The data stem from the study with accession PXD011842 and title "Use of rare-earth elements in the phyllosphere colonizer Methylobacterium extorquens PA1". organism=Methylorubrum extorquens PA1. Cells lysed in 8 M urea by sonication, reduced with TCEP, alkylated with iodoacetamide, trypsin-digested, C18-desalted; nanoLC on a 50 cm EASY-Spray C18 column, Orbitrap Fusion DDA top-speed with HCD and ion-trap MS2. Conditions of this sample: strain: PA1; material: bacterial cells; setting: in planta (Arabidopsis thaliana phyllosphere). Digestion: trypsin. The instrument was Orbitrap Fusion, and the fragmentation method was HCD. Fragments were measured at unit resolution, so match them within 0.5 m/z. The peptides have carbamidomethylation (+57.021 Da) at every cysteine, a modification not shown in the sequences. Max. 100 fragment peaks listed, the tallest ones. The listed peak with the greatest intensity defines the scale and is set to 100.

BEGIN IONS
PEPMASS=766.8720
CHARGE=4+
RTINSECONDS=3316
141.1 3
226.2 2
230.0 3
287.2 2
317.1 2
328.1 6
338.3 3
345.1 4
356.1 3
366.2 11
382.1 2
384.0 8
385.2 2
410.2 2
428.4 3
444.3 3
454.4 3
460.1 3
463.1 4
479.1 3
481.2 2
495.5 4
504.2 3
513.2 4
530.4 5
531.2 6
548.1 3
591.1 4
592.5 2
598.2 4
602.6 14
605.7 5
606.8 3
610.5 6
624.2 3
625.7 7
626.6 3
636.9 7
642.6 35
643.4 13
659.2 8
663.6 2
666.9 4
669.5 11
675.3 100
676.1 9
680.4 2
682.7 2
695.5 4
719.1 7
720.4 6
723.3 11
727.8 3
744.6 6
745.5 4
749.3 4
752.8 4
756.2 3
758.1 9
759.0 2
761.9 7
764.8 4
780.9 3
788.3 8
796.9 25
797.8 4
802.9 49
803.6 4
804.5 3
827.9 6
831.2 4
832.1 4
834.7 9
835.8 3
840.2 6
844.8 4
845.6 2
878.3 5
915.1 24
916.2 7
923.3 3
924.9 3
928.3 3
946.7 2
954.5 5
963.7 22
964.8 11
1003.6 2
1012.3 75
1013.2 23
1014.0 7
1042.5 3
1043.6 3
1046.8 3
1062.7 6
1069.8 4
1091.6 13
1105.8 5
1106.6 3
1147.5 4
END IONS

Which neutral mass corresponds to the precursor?
3063.459 Da, obtained as 4 × (m/z − 1.00728).

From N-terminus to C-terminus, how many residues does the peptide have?
Peptide length = 29 residues.

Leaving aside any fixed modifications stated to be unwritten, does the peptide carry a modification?
No, none.

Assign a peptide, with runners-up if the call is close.
#1 ADDNDQPGAGTPPPATDIKPVSITDEMRR (confident, 99%)

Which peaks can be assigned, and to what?
531.2 b5
602.6 y10^2
642.6 y17^3
659.2 b6
675.3 y18^3
723.3 y12^2
756.2 b7
796.9 y23-H2O^3
802.9 y23^3
915.1 y16^2
963.7 y17^2
1012.3 y18^2
1042.5 b11
1091.6 y20^2